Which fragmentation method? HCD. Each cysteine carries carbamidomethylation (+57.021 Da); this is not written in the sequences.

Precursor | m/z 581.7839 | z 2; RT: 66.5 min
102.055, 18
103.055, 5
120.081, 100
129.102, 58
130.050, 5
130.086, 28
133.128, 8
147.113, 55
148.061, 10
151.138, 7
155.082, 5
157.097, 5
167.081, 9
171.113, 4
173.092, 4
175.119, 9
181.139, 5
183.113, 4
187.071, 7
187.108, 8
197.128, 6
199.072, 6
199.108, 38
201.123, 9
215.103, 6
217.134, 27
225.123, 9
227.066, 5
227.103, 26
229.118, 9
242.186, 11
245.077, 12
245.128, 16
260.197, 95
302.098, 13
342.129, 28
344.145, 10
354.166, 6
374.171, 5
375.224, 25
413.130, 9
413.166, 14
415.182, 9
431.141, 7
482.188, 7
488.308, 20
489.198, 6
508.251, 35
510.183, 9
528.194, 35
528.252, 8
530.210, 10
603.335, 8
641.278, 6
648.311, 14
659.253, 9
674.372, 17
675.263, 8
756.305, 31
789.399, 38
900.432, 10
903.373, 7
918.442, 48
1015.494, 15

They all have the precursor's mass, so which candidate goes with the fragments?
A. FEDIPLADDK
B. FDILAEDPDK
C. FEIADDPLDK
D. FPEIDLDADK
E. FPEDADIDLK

Choice E, FPEDADIDLK.

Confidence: 0.99
Annotated peaks: immonium E = 102.055; immonium F = 120.081; y1-H2O = 129.102; y1-NH3 = 130.086; y1 = 147.113; internal DA = 187.071; internal PE-CO = 199.108; internal DI-CO = 201.123; a2 = 217.134; internal ED-H2O = 227.066; internal PE = 227.103; internal DI = 229.118; y2-H2O = 242.186; internal ED = 245.077; b2 = 245.128; y2 = 260.197; internal DAD = 302.098; internal PED = 342.129; internal DID = 344.145; b3 = 374.171; y3 = 375.224; internal PEDA = 413.166; internal DADI = 415.182; internal EDAD = 431.141; y4 = 488.308; b4 = 489.198; y9++ = 508.251; internal PEDAD = 528.194; y5 = 603.335; internal PEDADI = 641.278; y6 = 674.372; b6 = 675.263; y7 = 789.399; y8-H2O = 900.432; b8 = 903.373; y8 = 918.442; y9 = 1015.494